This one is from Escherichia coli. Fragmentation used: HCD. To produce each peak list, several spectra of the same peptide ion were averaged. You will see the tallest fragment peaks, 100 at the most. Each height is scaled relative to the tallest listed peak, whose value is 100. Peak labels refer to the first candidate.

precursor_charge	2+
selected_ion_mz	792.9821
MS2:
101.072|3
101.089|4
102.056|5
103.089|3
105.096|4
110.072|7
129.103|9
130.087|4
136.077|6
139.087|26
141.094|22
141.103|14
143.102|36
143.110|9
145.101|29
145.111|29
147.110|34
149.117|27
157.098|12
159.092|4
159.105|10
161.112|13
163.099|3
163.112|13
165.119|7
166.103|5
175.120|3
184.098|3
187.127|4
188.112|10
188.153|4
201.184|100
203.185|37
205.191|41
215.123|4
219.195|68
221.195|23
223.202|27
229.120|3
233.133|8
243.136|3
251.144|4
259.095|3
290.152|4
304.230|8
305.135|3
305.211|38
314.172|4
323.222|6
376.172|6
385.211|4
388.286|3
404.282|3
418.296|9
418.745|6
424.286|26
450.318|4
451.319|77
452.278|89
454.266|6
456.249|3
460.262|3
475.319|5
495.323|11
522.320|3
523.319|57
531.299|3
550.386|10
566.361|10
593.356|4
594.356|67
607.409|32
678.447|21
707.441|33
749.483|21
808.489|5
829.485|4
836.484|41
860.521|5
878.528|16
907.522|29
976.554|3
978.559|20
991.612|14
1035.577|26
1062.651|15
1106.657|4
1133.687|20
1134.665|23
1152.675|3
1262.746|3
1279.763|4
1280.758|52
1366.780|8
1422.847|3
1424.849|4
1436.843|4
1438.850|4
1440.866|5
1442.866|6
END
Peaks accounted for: y1 = 451.319, y2 = 550.386, y3 = 607.409, y4 = 678.447, y5 = 749.483, y6 = 878.528, y7 = 991.612, y8 = 1062.651, y9 = 1133.687, b1 = 452.278, b2 = 523.319, b3 = 594.356, b4 = 707.441, b5 = 836.484, b6 = 907.522, b7 = 978.559, b8 = 1035.577, y6-H2O = 860.521, a1 = 424.286, a2 = 495.323, a3 = 566.361, a5 = 808.489, int. GV-CO = 129.103, int. GV = 157.098, int. LE = 243.136, int. ALE = 314.172, int. AALE = 385.211, imm E = 102.056, tag ion = 305.211
Shortlist:
  [iTRAQ8plex]-FAALEAAGVK[iTRAQ8plex] (confidence 99%)
Modifications: an iTRAQ 8-plex tag on the N-terminus and an iTRAQ 8-plex tag on K10
Formula: C59[13C]14H121N17[15N]2O19
Calculated mass: 1583.9497 Da
Share of listed intensity explained: 45%
Bonds covered: 9 of 9
Order not fixed by the main ion series: none